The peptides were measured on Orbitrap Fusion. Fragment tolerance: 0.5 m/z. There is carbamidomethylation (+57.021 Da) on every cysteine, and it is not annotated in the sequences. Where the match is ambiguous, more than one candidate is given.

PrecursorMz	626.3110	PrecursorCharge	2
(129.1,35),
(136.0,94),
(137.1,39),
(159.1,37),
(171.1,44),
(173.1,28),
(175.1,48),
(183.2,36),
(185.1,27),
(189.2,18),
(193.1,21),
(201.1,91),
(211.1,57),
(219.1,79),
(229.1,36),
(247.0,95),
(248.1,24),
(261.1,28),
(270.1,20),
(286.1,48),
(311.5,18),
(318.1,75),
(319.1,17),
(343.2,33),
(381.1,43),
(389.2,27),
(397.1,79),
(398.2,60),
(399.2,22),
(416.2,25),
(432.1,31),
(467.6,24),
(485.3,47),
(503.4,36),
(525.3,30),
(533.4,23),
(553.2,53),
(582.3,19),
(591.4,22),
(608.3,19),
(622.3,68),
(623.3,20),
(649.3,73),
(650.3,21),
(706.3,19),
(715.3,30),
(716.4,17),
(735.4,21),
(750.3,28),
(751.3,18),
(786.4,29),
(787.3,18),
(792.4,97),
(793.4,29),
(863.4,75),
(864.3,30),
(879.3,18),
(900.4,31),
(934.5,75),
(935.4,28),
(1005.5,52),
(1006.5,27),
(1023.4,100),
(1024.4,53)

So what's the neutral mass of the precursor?
1250.607 Da, found by subtracting 1.00728 from the m/z and multiplying the difference by 2.

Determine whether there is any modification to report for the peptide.
Yes, the peptide has a heavy SILAC label on R12.

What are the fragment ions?
185.1 → y1
219.1 → a2
229.1 → b2-H2O
247.0 → b2
318.1 → b3
389.2 → b4
397.1 → y7(2+)
432.1 → y8(2+) or a5
485.3 → y4
503.4 → y10(2+)
622.3 → y5
623.3 → y5 13C
735.4 → y6
792.4 → y7
793.4 → y7 13C
863.4 → y8
864.3 → y8 13C
934.5 → y9
935.4 → y9 13C
1005.5 → y10
1006.5 → y10 13C

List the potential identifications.
1. DMAAAGLHSNVR[Label:13C(6)15N(4)] | very high

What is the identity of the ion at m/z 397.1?
m/z 397.1 = y7(2+); the last 7 residues (GLHSNVR), charge 2+.

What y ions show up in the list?
y1, y4, y5, y6, y7, y8, y9 and y10.